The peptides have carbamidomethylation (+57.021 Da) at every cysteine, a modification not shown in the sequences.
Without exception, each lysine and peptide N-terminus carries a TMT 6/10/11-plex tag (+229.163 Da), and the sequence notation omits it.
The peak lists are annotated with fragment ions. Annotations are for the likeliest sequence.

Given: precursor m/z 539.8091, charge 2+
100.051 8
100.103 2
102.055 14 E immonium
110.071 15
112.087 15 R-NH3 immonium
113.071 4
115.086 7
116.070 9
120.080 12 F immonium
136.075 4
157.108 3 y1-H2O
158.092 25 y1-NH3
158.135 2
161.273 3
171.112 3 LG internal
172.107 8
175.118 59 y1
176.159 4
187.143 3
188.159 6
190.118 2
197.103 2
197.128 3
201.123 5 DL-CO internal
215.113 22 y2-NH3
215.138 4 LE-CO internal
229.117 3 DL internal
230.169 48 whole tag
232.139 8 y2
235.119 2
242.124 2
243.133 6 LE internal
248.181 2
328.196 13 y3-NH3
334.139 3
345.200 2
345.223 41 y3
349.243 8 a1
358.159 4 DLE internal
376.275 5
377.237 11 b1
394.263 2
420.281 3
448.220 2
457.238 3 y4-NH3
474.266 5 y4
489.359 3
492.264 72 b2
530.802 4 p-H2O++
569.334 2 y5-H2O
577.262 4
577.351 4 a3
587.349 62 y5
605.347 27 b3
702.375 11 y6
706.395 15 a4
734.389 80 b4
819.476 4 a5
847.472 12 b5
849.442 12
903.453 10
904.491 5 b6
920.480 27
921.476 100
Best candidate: FDLELGR
Confidence in the match: likely
Alternative assignments: FDELLGR (long shot)

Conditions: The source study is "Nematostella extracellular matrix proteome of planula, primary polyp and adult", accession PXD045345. Material from Nematostella vectensis was analysed. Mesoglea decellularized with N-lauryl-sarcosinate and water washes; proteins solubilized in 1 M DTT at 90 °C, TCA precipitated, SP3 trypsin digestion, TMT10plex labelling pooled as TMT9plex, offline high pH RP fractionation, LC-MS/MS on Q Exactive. Sample conditions: material: decellularized mesoglea (extracellular matrix). Enzyme: trypsin. Instrument of acquisition: Q Exactive.